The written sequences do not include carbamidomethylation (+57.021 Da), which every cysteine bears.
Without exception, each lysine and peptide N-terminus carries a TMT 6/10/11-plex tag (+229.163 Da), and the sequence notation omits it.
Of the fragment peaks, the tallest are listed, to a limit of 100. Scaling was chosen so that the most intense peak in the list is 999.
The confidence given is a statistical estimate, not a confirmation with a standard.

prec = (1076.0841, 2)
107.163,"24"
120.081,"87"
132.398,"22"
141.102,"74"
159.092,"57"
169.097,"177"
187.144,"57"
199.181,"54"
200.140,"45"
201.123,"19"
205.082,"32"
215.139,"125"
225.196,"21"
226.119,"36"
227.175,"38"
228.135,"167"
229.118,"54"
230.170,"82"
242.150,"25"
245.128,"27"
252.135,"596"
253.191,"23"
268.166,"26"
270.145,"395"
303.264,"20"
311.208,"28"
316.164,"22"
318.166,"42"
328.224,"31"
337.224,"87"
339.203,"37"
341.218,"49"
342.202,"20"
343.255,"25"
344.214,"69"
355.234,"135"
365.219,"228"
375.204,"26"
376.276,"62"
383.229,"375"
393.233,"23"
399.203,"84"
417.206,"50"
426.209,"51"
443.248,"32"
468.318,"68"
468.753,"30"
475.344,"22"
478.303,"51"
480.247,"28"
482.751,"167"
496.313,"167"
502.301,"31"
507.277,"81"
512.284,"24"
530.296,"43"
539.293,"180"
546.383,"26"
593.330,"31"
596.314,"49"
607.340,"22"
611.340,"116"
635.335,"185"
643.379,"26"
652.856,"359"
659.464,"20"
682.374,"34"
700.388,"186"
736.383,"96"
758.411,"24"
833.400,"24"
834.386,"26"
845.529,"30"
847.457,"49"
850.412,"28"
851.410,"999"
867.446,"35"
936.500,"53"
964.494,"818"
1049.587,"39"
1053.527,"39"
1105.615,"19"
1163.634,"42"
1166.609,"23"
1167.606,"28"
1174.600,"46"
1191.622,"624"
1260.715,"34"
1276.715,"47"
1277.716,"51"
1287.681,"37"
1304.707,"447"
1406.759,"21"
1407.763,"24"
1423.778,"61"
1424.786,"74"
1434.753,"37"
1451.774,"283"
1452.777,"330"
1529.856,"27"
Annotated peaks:
120.08 imm F
141.10 int(PA-CO)
169.10 int(PA)
187.14 int(TL-CO)
199.18 int(II-CO)
200.14 int(IN-CO)
201.12 int(DI-CO)
205.08 y2
215.14 int(TL)
227.18 int(II)
228.14 int(IN)
229.12 int(DI)
230.17 intact tag
245.13 int(FP)
252.14 int(PAT-H2O)
270.15 int(PAT)
316.16 int(FPA)
318.17 y3
328.22 int(TLI)
341.22 int(IIN)
342.20 int(DII)
344.21 b1
375.20 int(NLF)
383.23 int(PATL)
443.25 int(TDII)
496.31 int(PATLI)
507.28 b2
607.34 a3
611.34 int(PATLID)
635.34 b3
682.37 y7-H2O
700.39 y7
736.38 b4
833.40 b5-H2O
834.39 b5-NH3
847.46 y8
851.41 b5
936.50 a6
964.49 b6
1163.63 a8
1174.60 b8-NH3
1191.62 b8
1276.72 a9
1277.72 a9 iso1
1287.68 b9-NH3
1304.71 b9
1423.78 a10
1424.79 a10 iso1
1434.75 b10-NH3
1451.77 b10
1452.78 b10 iso1
Matches:
1) NYQTDIINLFPATLIDA - almost certain
Modifications: only the fixed ones
Formula: C96[13C]4H156N21[15N]O30
Monoisotopic mass: 2150.1462 Da
Precursor mass error: +3.4 ppm
Backbone bonds with an ion: 11 of 16
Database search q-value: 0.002
Organism: Mus musculus
Observed mass: 2150.154 Da
Order taken from the database: I7-N8, P11-L14, D16-A17

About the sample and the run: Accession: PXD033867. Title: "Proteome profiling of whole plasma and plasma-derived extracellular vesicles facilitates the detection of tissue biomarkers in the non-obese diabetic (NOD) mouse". Sample species: Mus musculus. Sample details: strain: NOD; fraction: HiRIEF fraction 02. Digestion: trypsin. The instrument in this experiment was Q Exactive HF; ions were fragmented by HCD.